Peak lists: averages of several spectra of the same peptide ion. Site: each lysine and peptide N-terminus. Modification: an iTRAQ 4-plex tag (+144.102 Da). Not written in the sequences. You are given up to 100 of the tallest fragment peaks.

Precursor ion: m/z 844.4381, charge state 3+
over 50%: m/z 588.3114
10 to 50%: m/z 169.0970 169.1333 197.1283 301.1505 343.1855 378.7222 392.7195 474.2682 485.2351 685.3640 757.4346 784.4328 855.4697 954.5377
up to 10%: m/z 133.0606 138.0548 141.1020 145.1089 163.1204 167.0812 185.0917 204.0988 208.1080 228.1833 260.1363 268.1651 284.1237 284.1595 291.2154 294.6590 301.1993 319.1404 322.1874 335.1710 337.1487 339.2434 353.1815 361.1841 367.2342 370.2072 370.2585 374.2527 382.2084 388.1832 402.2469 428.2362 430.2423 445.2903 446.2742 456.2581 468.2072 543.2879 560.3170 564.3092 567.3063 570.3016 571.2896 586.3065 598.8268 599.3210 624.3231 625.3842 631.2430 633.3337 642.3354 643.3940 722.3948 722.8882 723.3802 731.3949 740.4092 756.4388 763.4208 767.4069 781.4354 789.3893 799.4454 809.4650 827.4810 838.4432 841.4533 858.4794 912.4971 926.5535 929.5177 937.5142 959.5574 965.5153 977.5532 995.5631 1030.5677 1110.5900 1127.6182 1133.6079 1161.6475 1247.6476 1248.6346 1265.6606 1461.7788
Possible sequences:
- DTLNPVAVPVSS[+79.9663]PTATKPSPAN, 0.90
- DTLNPVAVPVS[+79.9663]SPTATKPSPAN, 0.10
Intensity explained: 75% | Protein match: La-related protein 4 (Larp4, Q8BWW4)
Fragment ions for the first candidate: y1 at 133.0606; y2 at 204.0988; y3 at 301.1505; y4 at 388.1832; y5 at 485.2351; y6 at 757.4346; y7 at 858.4794; y8 at 929.5177; y9 at 1030.5677; y10 at 1127.6182; y10++ at 564.3092; y14++ at 789.3893; b1 at 260.1363; b2 at 361.1841; b3 at 474.2682; b4 at 588.3114; b5 at 685.3640; b6 at 784.4328; b7 at 855.4697; b8 at 954.5377; y3-NH3 at 284.1237; y5-NH3 at 468.2072; y6-NH3 at 740.4092; y7-NH3 at 841.4533; y8-NH3 at 912.4971; y10-NH3 at 1110.5900; y11-H3PO4++ at 598.8268; y12-H3PO4++ at 642.3354; b3-H2O at 456.2581; b4-H2O at 570.3016; b4-NH3 at 571.2896; b6-NH3 at 767.4069; b8-NH3 at 937.5142; a3 at 446.2742; a4 at 560.3170; a6 at 756.4388; a7 at 827.4810; a8 at 926.5535; internal PA-CO at 141.1020; internal PS-H2O at 167.0812; internal PA at 169.0970; internal PV-CO at 169.1333; internal PS at 185.0917; internal PV at 197.1283; internal PVA at 268.1651; internal PVS at 284.1595; internal PSPA at 353.1815; internal PVAV at 367.2342; internal KP at 370.2585; internal TK at 374.2527; internal NPVA at 382.2084; internal ATK at 445.2903; internal PTATK at 643.3940; tag ion at 145.1089; y11-H3PO4++ isotope at 599.3210

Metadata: Organism of origin: Mus musculus. Fragmentation technique: HCD.